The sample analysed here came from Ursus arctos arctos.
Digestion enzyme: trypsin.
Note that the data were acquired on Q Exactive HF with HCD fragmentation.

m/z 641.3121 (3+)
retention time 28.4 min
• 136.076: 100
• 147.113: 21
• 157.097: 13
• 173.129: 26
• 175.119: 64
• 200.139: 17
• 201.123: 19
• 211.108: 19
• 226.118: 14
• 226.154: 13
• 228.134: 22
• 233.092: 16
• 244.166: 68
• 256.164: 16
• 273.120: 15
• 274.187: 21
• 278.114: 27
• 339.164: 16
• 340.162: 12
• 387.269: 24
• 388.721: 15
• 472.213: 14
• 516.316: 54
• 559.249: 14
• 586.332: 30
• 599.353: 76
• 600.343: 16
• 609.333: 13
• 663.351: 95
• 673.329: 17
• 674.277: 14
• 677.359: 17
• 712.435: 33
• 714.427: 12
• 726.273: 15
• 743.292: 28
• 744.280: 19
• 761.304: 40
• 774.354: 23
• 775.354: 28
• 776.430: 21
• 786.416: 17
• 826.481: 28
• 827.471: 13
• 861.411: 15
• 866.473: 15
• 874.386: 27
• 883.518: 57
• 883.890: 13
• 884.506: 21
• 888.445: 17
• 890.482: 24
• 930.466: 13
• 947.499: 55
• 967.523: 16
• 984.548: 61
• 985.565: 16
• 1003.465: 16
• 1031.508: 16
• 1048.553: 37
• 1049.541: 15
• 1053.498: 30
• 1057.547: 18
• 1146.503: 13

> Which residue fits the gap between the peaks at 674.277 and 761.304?
Delta = 87.027; match: serine (S) (residue mass 87.032).

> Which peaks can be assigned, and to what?
175.119 (y1), 274.187 (y2), 387.269 (y3), 516.316 (y4), 663.351 (y5), 776.430 (y6), 388.721 (y6^2), 890.482 (y7), 947.499 (y8), 1048.553 (y9), 472.213 (b4), 559.249 (b5), 674.277 (b6), 761.304 (b7), 874.386 (b8), 1146.503 (b11), 599.353 (y5-CH4SO), 712.435 (y6-CH4SO), 826.481 (y7-CH4SO), 930.466 (y8-NH3), 984.548 (y9-CH4SO), 1031.508 (y9-NH3), 673.329 (y12-H2O^2), 340.162 (b3-NH3), 743.292 (b7-H2O), 744.280 (b7-NH3), 273.120 (int TGN)

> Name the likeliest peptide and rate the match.
NNKDSN[Deamidated]SLTGNIM[Oxidation]EIVR, good